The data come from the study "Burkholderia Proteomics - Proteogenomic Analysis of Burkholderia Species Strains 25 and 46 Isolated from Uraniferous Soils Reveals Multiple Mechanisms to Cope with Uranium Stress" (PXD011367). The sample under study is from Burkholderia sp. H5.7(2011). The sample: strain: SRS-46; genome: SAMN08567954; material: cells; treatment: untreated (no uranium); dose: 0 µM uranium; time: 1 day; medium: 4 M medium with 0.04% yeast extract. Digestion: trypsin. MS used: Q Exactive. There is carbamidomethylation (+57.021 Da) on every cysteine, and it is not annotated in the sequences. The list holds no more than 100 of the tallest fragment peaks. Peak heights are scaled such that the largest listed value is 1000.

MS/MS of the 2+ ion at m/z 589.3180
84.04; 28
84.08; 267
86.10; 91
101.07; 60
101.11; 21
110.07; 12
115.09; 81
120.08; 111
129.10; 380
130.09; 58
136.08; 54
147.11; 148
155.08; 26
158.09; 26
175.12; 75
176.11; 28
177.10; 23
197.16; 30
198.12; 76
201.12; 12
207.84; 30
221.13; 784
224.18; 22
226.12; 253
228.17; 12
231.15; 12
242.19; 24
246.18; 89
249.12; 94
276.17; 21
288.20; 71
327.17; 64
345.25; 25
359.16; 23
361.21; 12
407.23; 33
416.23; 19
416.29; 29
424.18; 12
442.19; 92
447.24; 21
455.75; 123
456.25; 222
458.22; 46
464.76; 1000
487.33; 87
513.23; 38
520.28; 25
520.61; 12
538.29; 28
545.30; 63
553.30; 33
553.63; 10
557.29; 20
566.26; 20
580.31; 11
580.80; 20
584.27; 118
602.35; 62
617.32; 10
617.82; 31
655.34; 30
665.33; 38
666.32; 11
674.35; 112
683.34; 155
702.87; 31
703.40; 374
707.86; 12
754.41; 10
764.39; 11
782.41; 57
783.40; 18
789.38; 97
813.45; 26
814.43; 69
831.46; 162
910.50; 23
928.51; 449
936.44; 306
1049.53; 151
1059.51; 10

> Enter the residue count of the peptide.
Residue count: 10.

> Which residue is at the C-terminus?
R, arginine.

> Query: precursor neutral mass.
1176.621 Da, where the mass equals 2 times (m/z − 1.00728).

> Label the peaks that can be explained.
- 84.04: imm E-H2O
- 84.08: imm K-NH3
- 86.10: imm L/I
- 101.11: a1
- 120.08: imm F
- 158.09: y1-NH3
- 175.12: y1
- 224.18: b2-H2O
- 242.19: b2
- 288.20: y2
- 545.30: y5
- 580.31: precursor-H2O++
- 580.80: precursor-NH3++
- 674.35: y6
- 789.38: y7
- 936.44: y8
- 1049.53: y9

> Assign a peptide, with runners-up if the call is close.
KLFDEGAEIR (prob. 0.99)